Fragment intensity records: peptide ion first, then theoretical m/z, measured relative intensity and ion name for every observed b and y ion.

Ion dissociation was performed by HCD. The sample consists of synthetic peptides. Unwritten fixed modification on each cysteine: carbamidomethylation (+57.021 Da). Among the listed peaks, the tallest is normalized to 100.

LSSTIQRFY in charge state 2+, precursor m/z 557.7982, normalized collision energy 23
productMz=182.081 | RelativeIntensity=16 | id=y1
productMz=201.123 | RelativeIntensity=47 | id=b2
productMz=288.155 | RelativeIntensity=2 | id=b3
productMz=329.150 | RelativeIntensity=13 | id=y2
productMz=363.700 | RelativeIntensity=6 | id=y5++
productMz=389.203 | RelativeIntensity=11 | id=b4
productMz=393.727 | RelativeIntensity=4 | id=b7++
productMz=414.224 | RelativeIntensity=3 | id=y6++
productMz=457.740 | RelativeIntensity=23 | id=y7++
productMz=467.261 | RelativeIntensity=16 | id=b8++
productMz=485.251 | RelativeIntensity=24 | id=y3
productMz=501.256 | RelativeIntensity=9 | id=y8++
productMz=502.287 | RelativeIntensity=9 | id=b5
productMz=613.309 | RelativeIntensity=75 | id=y4
productMz=630.346 | RelativeIntensity=4 | id=b6
productMz=726.393 | RelativeIntensity=41 | id=y5
productMz=786.447 | RelativeIntensity=14 | id=b7
productMz=827.441 | RelativeIntensity=32 | id=y6
productMz=914.473 | RelativeIntensity=100 | id=y7
productMz=933.515 | RelativeIntensity=14 | id=b8
productMz=1001.505 | RelativeIntensity=48 | id=y8

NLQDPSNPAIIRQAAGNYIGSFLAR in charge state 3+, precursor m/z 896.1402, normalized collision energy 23
productMz=175.119 | RelativeIntensity=2 | id=y1
productMz=228.134 | RelativeIntensity=22 | id=b2
productMz=356.193 | RelativeIntensity=18 | id=b3
productMz=471.220 | RelativeIntensity=18 | id=b4
productMz=568.273 | RelativeIntensity=1 | id=b5
productMz=650.362 | RelativeIntensity=7 | id=y6
productMz=655.305 | RelativeIntensity=2 | id=b6
productMz=759.905 | RelativeIntensity=1 | id=b14++
productMz=762.408 | RelativeIntensity=5 | id=y14++
productMz=763.446 | RelativeIntensity=5 | id=y7
productMz=769.348 | RelativeIntensity=4 | id=b7
productMz=795.423 | RelativeIntensity=2 | id=b15++
productMz=818.950 | RelativeIntensity=10 | id=y15++
productMz=875.492 | RelativeIntensity=5 | id=y16++
productMz=959.536 | RelativeIntensity=27 | id=y18++
productMz=962.487 | RelativeIntensity=2 | id=b18++
productMz=1016.558 | RelativeIntensity=4 | id=y19++
productMz=1060.074 | RelativeIntensity=4 | id=y20++
productMz=1097.574 | RelativeIntensity=4 | id=y10
productMz=1108.600 | RelativeIntensity=100 | id=y21++
productMz=1163.605 | RelativeIntensity=1 | id=b11
productMz=1166.114 | RelativeIntensity=59 | id=y22++
productMz=1168.611 | RelativeIntensity=2 | id=y11
productMz=1221.132 | RelativeIntensity=2 | id=b23++
productMz=1230.143 | RelativeIntensity=32 | id=y23++

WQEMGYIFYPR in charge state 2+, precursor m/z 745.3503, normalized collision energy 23
productMz=175.119 | RelativeIntensity=1 | id=y1
productMz=272.172 | RelativeIntensity=19 | id=y2
productMz=315.145 | RelativeIntensity=47 | id=b2
productMz=435.235 | RelativeIntensity=16 | id=y3
productMz=444.188 | RelativeIntensity=23 | id=b3
productMz=575.228 | RelativeIntensity=7 | id=b4
productMz=582.303 | RelativeIntensity=18 | id=y4
productMz=632.250 | RelativeIntensity=3 | id=b5
productMz=652.311 | RelativeIntensity=5 | id=y10++
productMz=695.388 | RelativeIntensity=18 | id=y5
productMz=795.313 | RelativeIntensity=4 | id=b6
productMz=858.451 | RelativeIntensity=9 | id=y6
productMz=908.397 | RelativeIntensity=5 | id=b7
productMz=915.472 | RelativeIntensity=35 | id=y7
productMz=1046.513 | RelativeIntensity=32 | id=y8
productMz=1055.465 | RelativeIntensity=5 | id=b8
productMz=1175.555 | RelativeIntensity=100 | id=y9
productMz=1218.529 | RelativeIntensity=5 | id=b9
productMz=1303.614 | RelativeIntensity=6 | id=y10

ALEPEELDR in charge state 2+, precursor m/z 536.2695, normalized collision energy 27
productMz=175.119 | RelativeIntensity=5 | id=y1
productMz=185.128 | RelativeIntensity=49 | id=b2
productMz=290.146 | RelativeIntensity=7 | id=y2
productMz=314.171 | RelativeIntensity=11 | id=b3
productMz=331.161 | RelativeIntensity=1 | id=y5++
productMz=379.688 | RelativeIntensity=49 | id=y6++
productMz=403.230 | RelativeIntensity=7 | id=y3
productMz=444.209 | RelativeIntensity=2 | id=y7++
productMz=500.751 | RelativeIntensity=1 | id=y8++
productMz=532.273 | RelativeIntensity=7 | id=y4
productMz=661.315 | RelativeIntensity=6 | id=y5
productMz=758.368 | RelativeIntensity=100 | id=y6
productMz=887.411 | RelativeIntensity=23 | id=y7
productMz=1000.495 | RelativeIntensity=1 | id=y8